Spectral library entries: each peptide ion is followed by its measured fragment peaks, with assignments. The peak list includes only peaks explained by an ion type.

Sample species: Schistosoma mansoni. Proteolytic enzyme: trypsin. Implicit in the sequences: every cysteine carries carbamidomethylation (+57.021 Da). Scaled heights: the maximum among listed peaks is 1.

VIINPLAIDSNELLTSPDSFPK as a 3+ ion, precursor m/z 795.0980
183.150 : 0.093 internal-PL-CO
185.129 : 0.045 internal-LA
185.165 : 0.378 a2
201.123 : 0.355 internal-ID-CO
202.083 : 0.053 internal-SN
211.145 : 0.158 internal-PL
212.103 : 0.036 internal-NP
213.087 : 0.063 internal-PD
213.160 : 0.481 b2
215.140 : 0.048 internal-LT
226.083 : 0.049 internal-NE-H2O
226.155 : 0.083 y2-H2O
228.135 : 0.115 internal-IN
229.118 : 0.344 internal-ID
244.093 : 0.074 internal-NE
244.166 : 0.486 y2
282.181 : 0.157 internal-PLA
325.188 : 0.039 internal-INP
395.269 : 0.091 internal-PLAI
396.227 : 0.090 internal-NPLA
440.287 : 0.073 b4
446.152 : 0.087 internal-DSNE
478.268 : 0.239 y4
690.347 : 0.625 y6
721.459 : 0.162 b7
777.378 : 0.350 y7
834.547 : 0.109 b8
878.425 : 1.000 y8
991.508 : 0.430 y9
1104.591 : 0.181 y10
1279.681 : 0.087 b12
Confidence in the match: secure, 99%